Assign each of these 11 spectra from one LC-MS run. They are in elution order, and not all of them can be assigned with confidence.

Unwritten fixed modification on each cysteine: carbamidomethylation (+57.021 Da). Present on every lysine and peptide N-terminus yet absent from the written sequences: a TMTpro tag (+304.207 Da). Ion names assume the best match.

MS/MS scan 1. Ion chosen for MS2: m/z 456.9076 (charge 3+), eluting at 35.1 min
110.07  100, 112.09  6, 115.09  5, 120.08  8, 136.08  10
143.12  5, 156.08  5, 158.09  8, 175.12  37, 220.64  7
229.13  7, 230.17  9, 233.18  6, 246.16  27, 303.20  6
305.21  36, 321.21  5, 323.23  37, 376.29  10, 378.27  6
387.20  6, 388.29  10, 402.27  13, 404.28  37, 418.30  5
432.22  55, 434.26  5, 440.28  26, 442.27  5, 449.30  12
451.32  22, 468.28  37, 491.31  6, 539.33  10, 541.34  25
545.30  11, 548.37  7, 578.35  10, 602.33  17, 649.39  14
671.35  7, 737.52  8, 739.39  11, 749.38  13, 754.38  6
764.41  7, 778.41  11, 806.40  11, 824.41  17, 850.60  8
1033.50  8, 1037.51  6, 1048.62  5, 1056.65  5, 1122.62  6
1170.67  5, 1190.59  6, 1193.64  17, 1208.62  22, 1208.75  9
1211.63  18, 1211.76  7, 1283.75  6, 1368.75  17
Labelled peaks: 175.12 is y1 +R, 246.16 is y2 +A, 432.22 is y4 +GE, 545.30 is y5 +I, 602.33 is y6 +G, 671.35 is y7 +S(-18.01), 468.28 is b1 +Y, 824.41 is b5, 158.09 is y1-NH3, 229.13 is y2-NH3, 754.38 is y8-H2O, 749.38 is b4-H2O, 806.40 is b5-H2O, 440.28 is a1, 112.09 is imm. R-NH3, 136.08 is imm. Y, 305.21 is cleaved tag
Call: YETS(-18.01)GIGEAR
Confidence in the match: 65%
Alternatives: YET(-18.01)SGIGEAR (prob. 20%)
The fragments leave the site open.

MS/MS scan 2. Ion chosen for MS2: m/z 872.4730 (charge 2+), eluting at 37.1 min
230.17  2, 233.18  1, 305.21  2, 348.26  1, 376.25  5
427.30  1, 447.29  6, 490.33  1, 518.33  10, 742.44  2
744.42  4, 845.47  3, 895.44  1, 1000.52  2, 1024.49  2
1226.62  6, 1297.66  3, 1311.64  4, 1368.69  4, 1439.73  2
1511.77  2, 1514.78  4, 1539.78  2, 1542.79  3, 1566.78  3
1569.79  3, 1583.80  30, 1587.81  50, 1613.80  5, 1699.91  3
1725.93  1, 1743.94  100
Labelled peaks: 1000.52 is y6, 1226.62 is y8 +PE, 1297.66 is y9 +A, 1368.69 is y10 +A, 376.25 is b1 +A, 447.29 is b2 +A, 518.33 is b3 +A, 744.42 is b5 +PE, 895.44 is b6 +E(+21.98), 1024.49 is b7 +E, 348.26 is a1, 490.33 is a3, 1743.94 is p, 305.21 is cleaved tag
Call: AAAPEEETPAK + a sodium ion in place of a proton (+21.982 Da) (site open)
Confidence in the match: 90%

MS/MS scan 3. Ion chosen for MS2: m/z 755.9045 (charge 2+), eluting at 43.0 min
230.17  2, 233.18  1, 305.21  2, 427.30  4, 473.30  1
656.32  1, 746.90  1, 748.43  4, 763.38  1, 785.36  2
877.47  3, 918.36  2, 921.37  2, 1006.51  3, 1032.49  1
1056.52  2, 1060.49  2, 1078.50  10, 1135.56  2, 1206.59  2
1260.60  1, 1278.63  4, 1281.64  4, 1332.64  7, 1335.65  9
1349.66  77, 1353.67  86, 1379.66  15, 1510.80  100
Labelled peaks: 877.47 is y4, 1006.51 is y5 +E, 1135.56 is y6 +E, 785.36 is b4, 1060.49 is b6 +FQ, 1032.49 is a6, 746.90 is p-H2O++, 1510.80 is p, 305.21 is cleaved tag
Call: AEEEFQK plus a sodium ion in place of a proton (+21.982 Da), site not determined
Confidence in the match: 40%

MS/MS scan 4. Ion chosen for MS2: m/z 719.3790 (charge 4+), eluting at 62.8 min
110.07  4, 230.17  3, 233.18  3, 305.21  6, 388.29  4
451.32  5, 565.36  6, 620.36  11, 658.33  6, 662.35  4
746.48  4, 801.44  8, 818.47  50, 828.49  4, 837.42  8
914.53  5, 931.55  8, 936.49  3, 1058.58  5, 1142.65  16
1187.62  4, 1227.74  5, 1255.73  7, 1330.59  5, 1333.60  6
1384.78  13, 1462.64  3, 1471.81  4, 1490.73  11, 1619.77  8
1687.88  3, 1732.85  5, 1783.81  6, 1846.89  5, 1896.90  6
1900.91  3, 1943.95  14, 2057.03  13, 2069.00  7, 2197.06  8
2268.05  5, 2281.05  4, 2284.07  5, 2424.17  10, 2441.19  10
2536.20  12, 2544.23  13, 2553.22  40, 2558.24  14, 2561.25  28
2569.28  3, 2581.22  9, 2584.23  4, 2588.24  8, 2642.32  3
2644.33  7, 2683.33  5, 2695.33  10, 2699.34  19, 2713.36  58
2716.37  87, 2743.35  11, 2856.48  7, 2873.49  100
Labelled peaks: 451.32 is y1 +K, 565.36 is y2 +N, 1058.58 is y6, 1187.62 is y7 +E, 1490.73 is y10 +SSE, 1619.77 is y11 +E, 1732.85 is y12 +L, 1846.89 is y13 +N, 1943.95 is y14 +P, 2057.03 is y15 +L, 818.47 is b4, 931.55 is b5 +L, 1142.65 is b7 +PN, 1255.73 is b8 +L, 1384.78 is b9 +E, 1471.81 is b10 +S, 1687.88 is b12 +SE, 2069.00 is b15 +ETE(+21.98), 2197.06 is b16 +Q, 2424.17 is b18 +IN, 2284.07 is y17-NH3, 801.44 is b4-NH3, 914.53 is b5-NH3, 1227.74 is a8, 305.21 is cleaved tag
Call: IREDLPNLESSEETEQINK with a sodium ion in place of a proton (+21.982 Da); the site is not settled
Confidence in the match: 90%

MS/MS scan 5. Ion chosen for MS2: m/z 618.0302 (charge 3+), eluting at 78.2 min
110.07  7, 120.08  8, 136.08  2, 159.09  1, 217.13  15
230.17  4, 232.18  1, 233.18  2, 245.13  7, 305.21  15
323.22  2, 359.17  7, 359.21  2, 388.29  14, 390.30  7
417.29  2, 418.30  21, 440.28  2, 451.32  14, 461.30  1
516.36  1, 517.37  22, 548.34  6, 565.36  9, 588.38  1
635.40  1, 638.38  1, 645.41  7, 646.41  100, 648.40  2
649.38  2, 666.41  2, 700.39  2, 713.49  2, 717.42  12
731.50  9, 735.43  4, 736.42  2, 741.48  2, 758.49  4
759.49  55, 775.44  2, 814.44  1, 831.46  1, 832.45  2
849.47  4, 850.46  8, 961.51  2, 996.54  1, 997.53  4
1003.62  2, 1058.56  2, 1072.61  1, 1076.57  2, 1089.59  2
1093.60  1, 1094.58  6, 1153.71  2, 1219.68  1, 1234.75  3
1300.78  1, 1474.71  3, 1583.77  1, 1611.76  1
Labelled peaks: 451.32 is y1 +K, 565.36 is y2 +N, 666.41 is y3 +T, 735.43 is y4 +S(-18.01), 849.47 is y5 +N, 996.54 is y6 +F, 1093.60 is y7 +P, 418.30 is b1 +I, 517.37 is b2 +V, 646.41 is b3 +E, 759.49 is b4 +I, 1003.62 is b6 +PF, 548.34 is y2-NH3, 648.40 is y3-H2O, 649.38 is y3-NH3, 717.42 is y4-H2O, 359.21 is y4-H2O++, 831.46 is y5-H2O, 832.45 is y5-NH3, 1076.57 is y7-NH3, 741.48 is b4-H2O, 390.30 is a1, 731.50 is a4, 217.13 is int(PF-CO), 245.13 is int(PF), 359.17 is int(PFN), 120.08 is imm. F, 305.21 is cleaved tag
Call: IVEIPFNS(-18.01)TNK
Confidence in the match: 85%
Mods: dehydration on S8; Bond coverage: 10 of 10; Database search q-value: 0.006

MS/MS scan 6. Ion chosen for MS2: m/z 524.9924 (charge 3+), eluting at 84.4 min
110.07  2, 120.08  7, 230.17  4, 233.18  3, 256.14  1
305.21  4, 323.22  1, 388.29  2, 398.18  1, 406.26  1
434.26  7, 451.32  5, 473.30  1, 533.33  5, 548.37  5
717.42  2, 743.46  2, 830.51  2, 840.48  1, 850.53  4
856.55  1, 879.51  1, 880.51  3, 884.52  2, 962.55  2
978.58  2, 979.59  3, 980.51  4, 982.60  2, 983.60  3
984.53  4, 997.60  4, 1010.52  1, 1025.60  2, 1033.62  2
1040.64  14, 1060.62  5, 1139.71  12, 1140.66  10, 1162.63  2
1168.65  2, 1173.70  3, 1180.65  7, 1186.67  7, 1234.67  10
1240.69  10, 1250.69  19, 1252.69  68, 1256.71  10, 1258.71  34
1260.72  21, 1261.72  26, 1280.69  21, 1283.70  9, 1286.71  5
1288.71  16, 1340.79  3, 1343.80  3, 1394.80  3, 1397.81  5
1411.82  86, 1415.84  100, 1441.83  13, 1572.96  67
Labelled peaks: no assignments
Call: unidentified

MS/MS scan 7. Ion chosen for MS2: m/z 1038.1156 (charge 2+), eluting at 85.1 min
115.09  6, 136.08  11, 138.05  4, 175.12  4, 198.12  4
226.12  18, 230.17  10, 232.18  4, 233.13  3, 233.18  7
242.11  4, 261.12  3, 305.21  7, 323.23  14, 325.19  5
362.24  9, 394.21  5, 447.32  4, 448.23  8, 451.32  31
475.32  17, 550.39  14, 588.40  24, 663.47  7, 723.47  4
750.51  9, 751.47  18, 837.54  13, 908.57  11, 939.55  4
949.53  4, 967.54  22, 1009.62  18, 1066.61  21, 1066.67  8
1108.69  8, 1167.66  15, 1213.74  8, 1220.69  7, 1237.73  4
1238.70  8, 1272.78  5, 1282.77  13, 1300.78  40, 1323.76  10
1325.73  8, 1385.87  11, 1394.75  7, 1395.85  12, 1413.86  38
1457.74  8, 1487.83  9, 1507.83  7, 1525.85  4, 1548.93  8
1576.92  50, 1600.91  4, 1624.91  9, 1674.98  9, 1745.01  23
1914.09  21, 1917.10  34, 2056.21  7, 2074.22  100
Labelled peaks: 451.32 is y1 +K, 550.39 is y2 +V, 663.47 is y3 +L, 750.51 is y4 +S, 837.54 is y5 +S, 908.57 is y6 +A, 1009.62 is y7 +T, 1108.69 is y8 +V, 1237.73 is y9 +E, 1487.83 is y11 +YS, 1600.91 is y12 +L, 362.24 is b1 +G, 475.32 is b2 +L, 588.40 is b3 +L, 751.47 is b4 +Y, 967.54 is b6 +SE, 1066.61 is b7 +V, 1167.66 is b8 +T, 1238.70 is b9 +A, 1325.73 is b10 +S, 1525.85 is b12 +SL, 1624.91 is b13 +V, 949.53 is b6-H2O, 1220.69 is b9-H2O, 1394.75 is b11-H2O, 1507.83 is b12-H2O, 447.32 is a2, 723.47 is a4, 939.55 is a6, 136.08 is imm. Y, 305.21 is cleaved tag
Call: GLLYSEVTASSLVK
Confidence in the match: 99%
Mods: only the fixed ones; Bond coverage: 13 of 13; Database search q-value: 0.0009

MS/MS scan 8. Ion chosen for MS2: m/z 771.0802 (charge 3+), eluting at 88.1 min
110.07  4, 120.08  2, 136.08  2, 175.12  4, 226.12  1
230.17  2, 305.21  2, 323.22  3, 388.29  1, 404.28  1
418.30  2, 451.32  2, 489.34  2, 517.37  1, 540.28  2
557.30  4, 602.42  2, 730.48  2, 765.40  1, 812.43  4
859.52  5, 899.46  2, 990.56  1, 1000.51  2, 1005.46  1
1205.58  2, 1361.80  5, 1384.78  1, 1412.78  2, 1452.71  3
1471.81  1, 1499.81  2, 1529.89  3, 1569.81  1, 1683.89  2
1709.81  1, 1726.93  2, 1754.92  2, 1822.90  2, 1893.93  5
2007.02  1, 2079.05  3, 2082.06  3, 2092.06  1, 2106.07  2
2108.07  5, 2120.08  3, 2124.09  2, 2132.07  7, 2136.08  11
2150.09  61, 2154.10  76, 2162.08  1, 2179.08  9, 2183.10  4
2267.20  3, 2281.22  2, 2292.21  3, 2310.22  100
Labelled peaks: no assignments
Call: unknown

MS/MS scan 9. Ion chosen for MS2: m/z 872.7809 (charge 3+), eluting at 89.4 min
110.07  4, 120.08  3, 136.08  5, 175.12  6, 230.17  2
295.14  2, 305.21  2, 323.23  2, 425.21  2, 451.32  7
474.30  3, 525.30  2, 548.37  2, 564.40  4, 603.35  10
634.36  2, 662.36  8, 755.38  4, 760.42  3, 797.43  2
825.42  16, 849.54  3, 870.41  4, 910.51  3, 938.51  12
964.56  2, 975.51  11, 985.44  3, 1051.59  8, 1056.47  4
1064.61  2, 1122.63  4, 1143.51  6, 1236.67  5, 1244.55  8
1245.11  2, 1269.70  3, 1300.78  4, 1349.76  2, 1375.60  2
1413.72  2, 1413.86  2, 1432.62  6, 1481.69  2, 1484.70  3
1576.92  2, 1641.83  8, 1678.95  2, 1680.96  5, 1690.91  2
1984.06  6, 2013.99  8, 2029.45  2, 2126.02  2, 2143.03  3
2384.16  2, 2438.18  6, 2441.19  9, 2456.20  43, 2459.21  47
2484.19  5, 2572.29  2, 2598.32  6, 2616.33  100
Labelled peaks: 175.12 is y1 +R, 474.30 is y4 +LSV, 603.35 is y5 +E, 975.51 is y9, 2126.02 is y19, 1413.72 is b10, 1641.83 is b12 +LD, 2013.99 is b16, 2143.03 is b17 +E, 2616.33 is p, 305.21 is cleaved tag
Call: SVNVSLTQEELDSGLDELSVR with a sodium ion in place of a proton (+21.982 Da) (unlocalised)
Confidence in the match: 35%

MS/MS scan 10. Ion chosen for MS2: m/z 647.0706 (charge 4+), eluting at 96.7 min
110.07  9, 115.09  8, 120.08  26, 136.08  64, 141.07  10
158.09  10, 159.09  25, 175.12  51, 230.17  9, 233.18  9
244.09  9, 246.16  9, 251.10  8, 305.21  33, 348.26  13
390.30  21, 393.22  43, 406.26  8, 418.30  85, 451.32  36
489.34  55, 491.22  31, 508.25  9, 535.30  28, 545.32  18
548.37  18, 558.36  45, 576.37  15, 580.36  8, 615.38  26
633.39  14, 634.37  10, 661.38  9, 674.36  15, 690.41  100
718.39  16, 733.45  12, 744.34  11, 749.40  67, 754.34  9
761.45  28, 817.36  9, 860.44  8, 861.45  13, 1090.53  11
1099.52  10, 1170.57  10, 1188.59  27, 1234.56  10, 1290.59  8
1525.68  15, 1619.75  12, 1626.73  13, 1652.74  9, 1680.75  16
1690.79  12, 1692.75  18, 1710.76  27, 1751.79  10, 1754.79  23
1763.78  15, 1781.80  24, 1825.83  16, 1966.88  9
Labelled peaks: 175.12 is y1 +R, 545.32 is y4 +AWI, 674.36 is y5 +E, 860.44 is y6 +W, 1090.53 is y8 +TE, 406.26 is b1 +T, 535.30 is b2 +E, 634.37 is b3 +V, 749.40 is b4 +D, 158.09 is y1-NH3, 244.09 is int(AGD), 136.08 is imm. Y, 159.09 is imm. W, 305.21 is cleaved tag, 861.45 is y6 isotope
Call: TEVDYEAGDIPTEWEAWIR via the M+1 peak
Confidence in the match: 99%
Mods: only the fixed ones; Bond coverage: 9 of 18; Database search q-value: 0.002

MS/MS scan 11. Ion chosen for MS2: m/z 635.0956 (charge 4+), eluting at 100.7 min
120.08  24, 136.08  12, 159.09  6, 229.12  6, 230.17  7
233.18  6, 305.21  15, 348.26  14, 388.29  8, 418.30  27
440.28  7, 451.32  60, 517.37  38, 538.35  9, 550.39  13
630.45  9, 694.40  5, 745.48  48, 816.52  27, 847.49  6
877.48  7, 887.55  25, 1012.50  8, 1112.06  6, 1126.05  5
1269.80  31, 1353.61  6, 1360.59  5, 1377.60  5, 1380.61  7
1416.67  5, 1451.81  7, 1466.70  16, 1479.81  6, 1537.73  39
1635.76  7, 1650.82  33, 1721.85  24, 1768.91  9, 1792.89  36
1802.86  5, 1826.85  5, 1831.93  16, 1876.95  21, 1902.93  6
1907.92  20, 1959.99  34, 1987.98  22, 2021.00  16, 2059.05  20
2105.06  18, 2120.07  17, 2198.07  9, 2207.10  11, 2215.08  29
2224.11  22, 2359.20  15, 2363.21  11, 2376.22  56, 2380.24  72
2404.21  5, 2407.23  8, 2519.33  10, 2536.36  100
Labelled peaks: 451.32 is y1 +K, 550.39 is y2 +V, 1353.61 is y8, 1466.70 is y9 +L, 1537.73 is y10 +A, 1650.82 is y11 +L, 1721.85 is y12 +A, 1792.89 is y13 +A, 1907.92 is y14 +D, 2021.00 is y15 +L, 2120.07 is y16 +V, 418.30 is b1 +L, 517.37 is b2 +V, 630.45 is b3 +L, 745.48 is b4 +D, 816.52 is b5 +A, 887.55 is b6 +A, 1479.81 is b11, 1987.98 is b15, 1451.81 is a11, 1959.99 is a15, 229.12 is int(LD), 136.08 is imm. Y, 305.21 is cleaved tag
Call: LVLDAALALQEYGCQVK with a calcium ion in place of two protons (+37.947 Da) (unlocalised)
Confidence in the match: 90%

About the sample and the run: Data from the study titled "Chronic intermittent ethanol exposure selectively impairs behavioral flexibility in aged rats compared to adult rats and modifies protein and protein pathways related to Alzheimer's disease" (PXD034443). Sample origin: Rattus norvegicus. Recorded for this sample: material: hippocampus; time: aged (70 weeks old at start); tmt mix: ethanol gavage and water gavage rats; fraction: 14. The digesting enzyme was trypsin. Run on Q Exactive HF.